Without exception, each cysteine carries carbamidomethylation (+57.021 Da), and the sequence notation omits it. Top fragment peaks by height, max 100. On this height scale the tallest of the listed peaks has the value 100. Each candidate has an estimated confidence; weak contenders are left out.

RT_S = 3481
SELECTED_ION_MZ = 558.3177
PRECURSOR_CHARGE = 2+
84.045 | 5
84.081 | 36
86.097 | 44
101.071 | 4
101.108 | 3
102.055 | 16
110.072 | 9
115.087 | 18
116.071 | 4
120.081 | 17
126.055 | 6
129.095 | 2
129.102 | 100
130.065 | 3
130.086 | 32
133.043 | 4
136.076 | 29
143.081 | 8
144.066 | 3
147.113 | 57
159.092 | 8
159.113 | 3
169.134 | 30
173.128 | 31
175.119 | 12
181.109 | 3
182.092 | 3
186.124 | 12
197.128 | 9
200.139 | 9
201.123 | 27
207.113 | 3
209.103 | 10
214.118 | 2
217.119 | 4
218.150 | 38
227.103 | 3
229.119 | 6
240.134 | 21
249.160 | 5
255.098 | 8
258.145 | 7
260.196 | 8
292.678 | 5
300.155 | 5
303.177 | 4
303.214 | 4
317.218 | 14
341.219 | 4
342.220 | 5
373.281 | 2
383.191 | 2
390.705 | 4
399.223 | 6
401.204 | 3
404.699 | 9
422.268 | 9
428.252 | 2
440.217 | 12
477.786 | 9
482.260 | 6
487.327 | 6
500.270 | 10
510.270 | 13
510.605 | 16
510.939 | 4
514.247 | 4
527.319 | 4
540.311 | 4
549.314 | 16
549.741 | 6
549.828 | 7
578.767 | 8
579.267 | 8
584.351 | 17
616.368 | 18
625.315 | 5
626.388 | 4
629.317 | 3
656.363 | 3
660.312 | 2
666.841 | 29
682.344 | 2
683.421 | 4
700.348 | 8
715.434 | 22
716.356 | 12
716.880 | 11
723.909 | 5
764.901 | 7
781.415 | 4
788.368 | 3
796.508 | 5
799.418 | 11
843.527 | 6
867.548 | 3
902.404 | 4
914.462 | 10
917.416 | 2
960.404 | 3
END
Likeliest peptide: [+42.0106]-TEKVEAVVAK, very strong
Modifications: acetylation on the N-terminus
Chemical formula: C49H86N12O17
Precursor error: -2.3 ppm
Bonds covered: 9 of 9
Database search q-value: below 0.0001
From protein: Rieske domain-containing protein (NEMVEDRAFT_v1g86396, A7RMA2)
Residues: 2-11
Organism: Nematostella vectensis
Neutral mass: 1114.621 Da
Assignments: 84.045 Imm-E-H2O | 84.081 Imm-K-NH3 | 101.108 Imm-K | 102.055 Imm-E | 116.071 a1 | 129.102 y1-H2O | 130.086 y1-NH3 | 144.066 b1 | 147.113 y1 | 200.139 y2-H2O | 201.123 y2-NH3 | 218.150 y2 | 255.098 b2-H2O | 300.155 internal VEA | 317.218 y3 | 341.219 internal AVVA | 383.191 b3-H2O | 399.223 internal VEAV | 401.204 b3 | 422.268 y8++ | 428.252 internal KVEA | 477.786 y9-H2O++ | 482.260 b4-H2O | 487.327 y5 | 500.270 b4 | 549.314 p-H2O++ | 616.368 y6 | 629.317 b5 | 682.344 b6-H2O | 700.348 b6 | 715.434 y7 | 781.415 b7-H2O | 799.418 b7 | 843.527 y8

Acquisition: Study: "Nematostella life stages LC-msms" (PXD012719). Sampled organism(s): Nematostella vectensis. Proteins were cut into peptides with trypsin. These are HCD spectra acquired on Q Exactive.